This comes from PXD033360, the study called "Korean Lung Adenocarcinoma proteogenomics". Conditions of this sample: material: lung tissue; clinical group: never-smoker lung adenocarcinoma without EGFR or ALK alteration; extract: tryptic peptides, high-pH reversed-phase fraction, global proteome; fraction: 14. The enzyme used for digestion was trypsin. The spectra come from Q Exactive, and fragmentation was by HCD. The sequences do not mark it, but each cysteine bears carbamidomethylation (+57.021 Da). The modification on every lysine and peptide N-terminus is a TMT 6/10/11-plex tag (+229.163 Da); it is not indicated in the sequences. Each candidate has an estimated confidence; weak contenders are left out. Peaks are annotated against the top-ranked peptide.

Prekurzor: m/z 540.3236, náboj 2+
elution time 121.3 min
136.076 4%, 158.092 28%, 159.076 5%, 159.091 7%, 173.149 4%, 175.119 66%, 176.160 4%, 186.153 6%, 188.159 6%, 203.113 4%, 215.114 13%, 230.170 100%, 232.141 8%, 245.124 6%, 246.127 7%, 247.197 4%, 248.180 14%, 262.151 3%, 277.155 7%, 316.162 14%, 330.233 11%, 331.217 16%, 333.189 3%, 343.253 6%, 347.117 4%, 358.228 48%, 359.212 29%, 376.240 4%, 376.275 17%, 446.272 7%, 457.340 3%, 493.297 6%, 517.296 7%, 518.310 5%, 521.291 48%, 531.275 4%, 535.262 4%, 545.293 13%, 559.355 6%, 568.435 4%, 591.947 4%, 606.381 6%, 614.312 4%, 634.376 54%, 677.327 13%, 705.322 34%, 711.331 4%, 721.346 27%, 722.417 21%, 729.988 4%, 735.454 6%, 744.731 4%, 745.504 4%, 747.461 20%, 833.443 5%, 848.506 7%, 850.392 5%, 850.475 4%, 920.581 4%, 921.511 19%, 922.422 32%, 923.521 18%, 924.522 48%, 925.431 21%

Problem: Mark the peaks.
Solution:
175.12: y1 +R
232.14: y2 +G
333.19: y3 +T
446.27: y4 +L
559.36: y5 +L
722.42: y6 +Y
358.23: b1 +Q
521.29: b2 +Y
634.38: b3 +L
747.46: b4 +L
848.51: b5 +T
158.09: y1-NH3
215.11: y2-NH3
316.16: y3-NH3
330.23: a1
493.30: a2
606.38: a3
159.08: int. TG
277.16: int. YL
136.08: imm(Y)
230.17: tag ion

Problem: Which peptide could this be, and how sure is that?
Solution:
- QYLLTGR (99%)

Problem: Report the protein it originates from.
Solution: Metalloproteinase inhibitor 3 (TIMP3, P35625), residues 101 to 107.

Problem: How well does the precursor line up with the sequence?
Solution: The m/z calculates to 540.3242, so the error is -1.1 ppm.